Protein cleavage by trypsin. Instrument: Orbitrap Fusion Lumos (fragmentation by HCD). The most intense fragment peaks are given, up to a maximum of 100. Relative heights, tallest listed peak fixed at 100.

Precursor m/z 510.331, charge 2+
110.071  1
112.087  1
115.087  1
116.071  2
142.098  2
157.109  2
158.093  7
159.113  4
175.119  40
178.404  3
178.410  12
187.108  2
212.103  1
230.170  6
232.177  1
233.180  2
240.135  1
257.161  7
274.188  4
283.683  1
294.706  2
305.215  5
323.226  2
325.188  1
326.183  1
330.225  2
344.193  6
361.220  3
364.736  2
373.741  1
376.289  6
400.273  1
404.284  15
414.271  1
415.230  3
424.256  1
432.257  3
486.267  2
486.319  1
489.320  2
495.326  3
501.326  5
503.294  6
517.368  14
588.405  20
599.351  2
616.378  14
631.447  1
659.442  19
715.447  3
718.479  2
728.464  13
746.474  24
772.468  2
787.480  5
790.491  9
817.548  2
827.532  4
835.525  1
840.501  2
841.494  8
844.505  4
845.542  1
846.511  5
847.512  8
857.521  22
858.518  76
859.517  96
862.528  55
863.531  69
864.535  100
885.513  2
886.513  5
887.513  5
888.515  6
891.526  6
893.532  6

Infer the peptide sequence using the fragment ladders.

Charge 2+ and m/z 510.331 put the neutral mass of the precursor at 1018.647 Da.

y series, C-terminal residue first, counted from water plus a proton (19.018):
y1 175.119: +156.101 = R
y2 274.188: +99.069 = V
y3 361.220: +87.032 = S
y4 432.257: +71.037 = A
y5 503.294: +71.037 = A
y6 616.378: +113.084 = L/I
Delta (MH+ - last y): 403.28 = V with the terminal +304.21

b ladder, read from the N-terminal end, beginning with a proton (1.007):
b1 404.284: +403.277 = V with the terminal +304.21
b2 517.368: +113.084 = L/I
b3 588.405: +71.037 = A
b4 659.442: +71.037 = A
b5 746.474: +87.032 = S
b6 845.542: +99.068 = V
Spacing between the final b ion and MH+ minus water: 156.10 = R

It matches [TMTpro]-VLAASVR, which is 1018.646 Da by calculation. The masses do not tell L from I, so that choice is not read from the ladders.

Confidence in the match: very strong
Fragment assignments: 112.087 [imm(R-NH3)] | 157.109 [y1-H2O] | 158.093 [y1-NH3] | 175.119 [y1] | 257.161 [y2-NH3] | 274.188 [y2] | 305.215 [intact tag] | 344.193 [y3-NH3] | 361.220 [y3] | 376.289 [a1] | 404.284 [b1] | 415.230 [y4-NH3] | 432.257 [y4] | 486.267 [y5-NH3] | 501.326 [prec-H2O++] | 503.294 [y5] | 517.368 [b2] | 588.405 [b3] | 599.351 [y6-NH3] | 616.378 [y6] | 631.447 [a4] | 659.442 [b4] | 718.479 [a5] | 728.464 [b5-H2O] | 746.474 [b5] | 817.548 [a6] | 827.532 [b6-H2O] | 845.542 [b6]